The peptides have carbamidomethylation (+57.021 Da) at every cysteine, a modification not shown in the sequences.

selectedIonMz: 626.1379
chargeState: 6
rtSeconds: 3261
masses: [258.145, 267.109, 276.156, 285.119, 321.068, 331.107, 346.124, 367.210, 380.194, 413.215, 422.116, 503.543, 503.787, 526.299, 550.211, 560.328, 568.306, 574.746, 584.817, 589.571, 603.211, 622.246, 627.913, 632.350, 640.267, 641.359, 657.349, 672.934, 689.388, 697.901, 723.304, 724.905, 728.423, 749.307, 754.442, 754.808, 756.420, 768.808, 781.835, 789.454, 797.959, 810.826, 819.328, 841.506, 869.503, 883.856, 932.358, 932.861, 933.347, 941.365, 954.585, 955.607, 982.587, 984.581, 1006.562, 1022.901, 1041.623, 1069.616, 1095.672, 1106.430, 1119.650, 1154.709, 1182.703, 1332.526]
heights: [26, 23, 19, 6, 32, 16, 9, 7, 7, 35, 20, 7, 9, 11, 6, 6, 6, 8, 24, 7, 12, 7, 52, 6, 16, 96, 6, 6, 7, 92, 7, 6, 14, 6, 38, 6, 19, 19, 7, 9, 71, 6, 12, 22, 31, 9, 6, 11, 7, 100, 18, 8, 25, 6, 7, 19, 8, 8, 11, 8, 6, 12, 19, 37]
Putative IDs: {"CCTKPESERMPCTEDYLSLILNRLCVLHEK": "99%"}
Modifications: only the fixed ones | Monoisotopic mass: 3750.7660 Da | Backbone bonds with an ion: 18 of 29 | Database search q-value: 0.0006 | Taxon: Bos taurus | Order not fixed by the main ion series: P5-R9, P11-C12, N22-V26, E29-K30
Ions assigned: 276.156 is y(2), 413.215 is y(3), 526.299 is y(4), 584.817 is y(9)²⁺, 641.359 is y(10)²⁺, 697.901 is y(11)²⁺, 754.442 is y(12)²⁺, 797.959 is y(13)²⁺, 321.068 is b(2), 422.116 is b(3), 550.211 is b(4), 574.746 is b(9)²⁺, 640.267 is b(10)²⁺, 768.808 is b(12)²⁺, 819.328 is b(13)²⁺, 883.856 is b(14)²⁺, 589.571 is b(14)³⁺, 941.365 is b(15)²⁺, 627.913 is b(15)³⁺, 1022.901 is b(16)²⁺, 258.145 is y(2)-H2O, 632.350 is y(10)-H2O²⁺, 689.388 is y(11)-NH3²⁺, 810.826 is b(13)-NH3²⁺, 932.358 is b(15)-H2O²⁺, 932.861 is b(15)-NH3²⁺, 267.109 is int. HE, 346.124 is int. ESE, 380.194 is int. LHE, 603.211 is int. PCTED

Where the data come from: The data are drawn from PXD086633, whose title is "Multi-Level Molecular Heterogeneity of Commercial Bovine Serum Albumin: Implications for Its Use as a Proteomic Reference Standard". Source species: Bos taurus. Conditions of this sample: material: commercial serum albumin preparation; commercial source: Sigma-Aldrich; extract: reduced, carbamidomethylated, trypsin digest. The digesting enzyme was trypsin. The spectra come from Q Exactive, and fragmentation was by HCD.